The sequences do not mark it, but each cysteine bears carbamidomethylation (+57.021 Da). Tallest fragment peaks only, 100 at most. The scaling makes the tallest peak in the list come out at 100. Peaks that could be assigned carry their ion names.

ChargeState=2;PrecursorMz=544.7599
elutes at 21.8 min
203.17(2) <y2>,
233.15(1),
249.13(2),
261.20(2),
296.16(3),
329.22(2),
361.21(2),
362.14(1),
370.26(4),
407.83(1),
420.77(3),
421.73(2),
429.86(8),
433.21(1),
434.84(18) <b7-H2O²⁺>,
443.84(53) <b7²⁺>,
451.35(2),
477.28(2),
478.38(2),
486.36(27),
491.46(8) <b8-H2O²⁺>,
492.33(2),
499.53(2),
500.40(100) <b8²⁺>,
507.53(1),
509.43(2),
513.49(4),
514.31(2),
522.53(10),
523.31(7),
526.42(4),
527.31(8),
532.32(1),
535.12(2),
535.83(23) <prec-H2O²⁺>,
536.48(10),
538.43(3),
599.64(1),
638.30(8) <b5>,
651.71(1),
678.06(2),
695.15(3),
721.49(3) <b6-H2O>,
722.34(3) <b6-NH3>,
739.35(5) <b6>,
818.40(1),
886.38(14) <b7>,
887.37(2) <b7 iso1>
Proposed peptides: {"NRDHDTFLA": "99%"}
Modifications: none
Cleavages seen: 4 of 8
Source protein: Vesicular integral-membrane protein VIP36 (LMAN2, Q12907)
Residues: 208-216
Protein's organism: Homo sapiens
Residues whose order the peaks leave open: N1-D5

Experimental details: In terms of species, the sample is from Homo sapiens. Experimental condition: method: Orbitrap Fusion Lumos, trypsin digest, CID. The digest was prepared with trypsin. Fragmentation method: CID. Fragment masses are of low resolution, good to about 0.5 m/z.